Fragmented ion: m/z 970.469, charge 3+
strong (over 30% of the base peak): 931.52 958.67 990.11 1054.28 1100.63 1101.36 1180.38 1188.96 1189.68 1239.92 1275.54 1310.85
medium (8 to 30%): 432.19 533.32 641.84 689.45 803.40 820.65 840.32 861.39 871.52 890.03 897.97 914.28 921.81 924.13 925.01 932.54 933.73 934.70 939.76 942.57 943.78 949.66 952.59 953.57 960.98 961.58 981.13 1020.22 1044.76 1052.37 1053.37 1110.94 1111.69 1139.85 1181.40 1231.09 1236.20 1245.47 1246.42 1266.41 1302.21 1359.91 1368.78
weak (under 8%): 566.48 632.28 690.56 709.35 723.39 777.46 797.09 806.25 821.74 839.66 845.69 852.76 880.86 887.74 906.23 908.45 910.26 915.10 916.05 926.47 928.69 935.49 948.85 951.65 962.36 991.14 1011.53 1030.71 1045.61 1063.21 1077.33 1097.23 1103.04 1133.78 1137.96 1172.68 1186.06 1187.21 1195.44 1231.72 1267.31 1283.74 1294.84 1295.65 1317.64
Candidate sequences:
1) M[Oxidation]HPALSAFPSNIFYEGSLQNGVTAADR, probability 0.80
2) MHP[Oxidation]ALSAFPSNIFYEGSLQNGVTAADR, probability 0.15
The site of the modification is ambiguous.
Interpreted peaks under the best match:
- y4, 432.19
- y5, 533.32
- y7, 689.45
- y8, 803.40
- y9, 931.52
- y13, 1317.64
- y19 2+, 1020.22
- y22 2+, 1172.68
- y26 3+, 921.81
- b8, 871.52
- b12 2+, 641.84
- b14 2+, 797.09
- b15 2+, 861.39
- b16 2+, 890.03
- b17 2+, 933.73
- b18 2+, 990.11
- b19 2+, 1054.28
- b20 2+, 1110.94
- b21 2+, 1139.85
- b22 2+, 1188.96
- b23 2+, 1239.92
- b24 2+, 1275.54
- b25 2+, 1310.85
- b18-H2O 2+, 981.13
- b24-H2O 2+, 1266.41
- y7 isotope, 690.56
- y9 isotope, 932.54

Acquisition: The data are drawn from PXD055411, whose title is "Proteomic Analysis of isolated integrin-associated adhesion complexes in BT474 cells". Species sampled: Homo sapiens. Experimental condition: strain: BT474; material: isolated integrin-associated adhesion complexes. Data acquired on LTQ FT. Low-resolution MS/MS; allow 0.5 m/z on fragment masses.